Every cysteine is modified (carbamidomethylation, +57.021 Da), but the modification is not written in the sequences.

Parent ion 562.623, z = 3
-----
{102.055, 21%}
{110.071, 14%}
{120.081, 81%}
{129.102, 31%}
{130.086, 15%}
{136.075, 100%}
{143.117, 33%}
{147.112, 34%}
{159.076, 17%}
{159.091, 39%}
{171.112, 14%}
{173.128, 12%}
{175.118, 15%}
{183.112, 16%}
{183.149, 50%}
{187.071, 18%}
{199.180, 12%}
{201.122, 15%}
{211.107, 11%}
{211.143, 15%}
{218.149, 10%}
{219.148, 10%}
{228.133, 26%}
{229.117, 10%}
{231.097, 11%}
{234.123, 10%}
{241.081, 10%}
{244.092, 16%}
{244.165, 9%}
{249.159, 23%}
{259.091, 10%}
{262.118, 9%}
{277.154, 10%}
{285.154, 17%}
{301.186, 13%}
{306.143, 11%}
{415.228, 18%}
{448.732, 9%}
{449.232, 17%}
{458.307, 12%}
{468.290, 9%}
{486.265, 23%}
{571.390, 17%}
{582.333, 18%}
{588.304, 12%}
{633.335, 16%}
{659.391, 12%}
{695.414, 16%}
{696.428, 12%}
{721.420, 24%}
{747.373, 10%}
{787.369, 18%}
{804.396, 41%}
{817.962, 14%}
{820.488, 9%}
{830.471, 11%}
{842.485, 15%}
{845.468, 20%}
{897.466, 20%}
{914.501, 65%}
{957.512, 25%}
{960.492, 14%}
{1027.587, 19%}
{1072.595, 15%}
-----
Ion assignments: 147.11: y(1); 244.17: y(2); 301.19: y(3); 415.23: y(4); 486.27: y(5); 633.34: y(6); 747.37: y(7); 804.40: y(8); 277.15: b(2); 129.10: y(1)-H2O; 130.09: y(1)-NH3; 787.37: y(8)-NH3; 588.30: b(5)-H2O; 249.16: a(2); 285.15: internal LGN; 102.06: imm E; 120.08: imm F; 136.08: imm Y
ID: LYTVEYLGNFANGPK, almost certain, 99%
Molecular formula: C79H116N18O23; Calculated monoisotopic mass: 1684.8461 Da; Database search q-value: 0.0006; Observed mass: 1684.847 Da; Order taken from the database: L1-Y2, T3-L7

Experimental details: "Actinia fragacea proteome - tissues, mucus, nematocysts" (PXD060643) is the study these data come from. The sample was sourced from Actinia fragacea. Sample conditions: material: nematocysts; extract: SDT buffer protein extract, trypsin digest. The peptides come from proteins digested with trypsin. Tandem mass spectra were obtained on Q Exactive HF.